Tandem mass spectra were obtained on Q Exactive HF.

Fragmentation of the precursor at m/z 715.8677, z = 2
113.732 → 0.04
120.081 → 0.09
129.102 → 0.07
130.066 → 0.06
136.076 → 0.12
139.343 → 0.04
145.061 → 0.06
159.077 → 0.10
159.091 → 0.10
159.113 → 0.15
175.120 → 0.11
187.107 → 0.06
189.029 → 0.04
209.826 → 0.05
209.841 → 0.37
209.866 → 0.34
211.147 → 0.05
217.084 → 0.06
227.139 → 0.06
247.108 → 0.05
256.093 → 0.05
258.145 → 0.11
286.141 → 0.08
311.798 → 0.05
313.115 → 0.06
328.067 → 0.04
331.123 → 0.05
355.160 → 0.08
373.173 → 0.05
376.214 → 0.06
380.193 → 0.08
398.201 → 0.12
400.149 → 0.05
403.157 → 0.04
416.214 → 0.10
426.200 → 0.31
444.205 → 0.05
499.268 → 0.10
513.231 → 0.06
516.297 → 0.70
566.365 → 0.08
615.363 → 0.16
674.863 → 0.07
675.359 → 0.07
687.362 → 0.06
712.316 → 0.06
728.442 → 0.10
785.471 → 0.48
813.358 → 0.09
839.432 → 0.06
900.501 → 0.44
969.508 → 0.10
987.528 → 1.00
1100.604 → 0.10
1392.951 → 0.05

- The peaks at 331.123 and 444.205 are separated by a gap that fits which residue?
  It works out to 113.082, which fits leucine or isoleucine (L/I) (residue mass 113.084).

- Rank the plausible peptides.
  GTN(deam)GISN(deam)GLVPMLR
Chance of being right: 0.99

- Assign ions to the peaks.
  b2: 159.077
y1: 175.120
TN(deam) internal: 217.084
b3-H2O: 256.093
GIS internal: 258.145
N(deam)GI internal: 286.141
b4-H2O: 313.115
b4: 331.123
N(deam)GIS internal: 373.173
a5: 416.214
b5-H2O: 426.200
b5: 444.205
y4-NH3: 499.268
b6-H2O: 513.231
y4: 516.297
y5: 615.363
y13^2: 687.362
y6: 728.442
y7: 785.471
y8: 900.501
y9-H2O: 969.508
y9: 987.528
y10: 1100.604

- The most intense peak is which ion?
  Peak m/z 987.528 -> y9: the last 9 residues (SNGLVPMLR), charge 1+.

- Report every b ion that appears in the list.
  b2, b4 and b5.

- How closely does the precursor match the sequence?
  m/z (calc) = 715.8690; error = -1.9 ppm.

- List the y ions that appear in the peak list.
  y1, y4, y5, y6, y7, y8, y9, y10 and y13.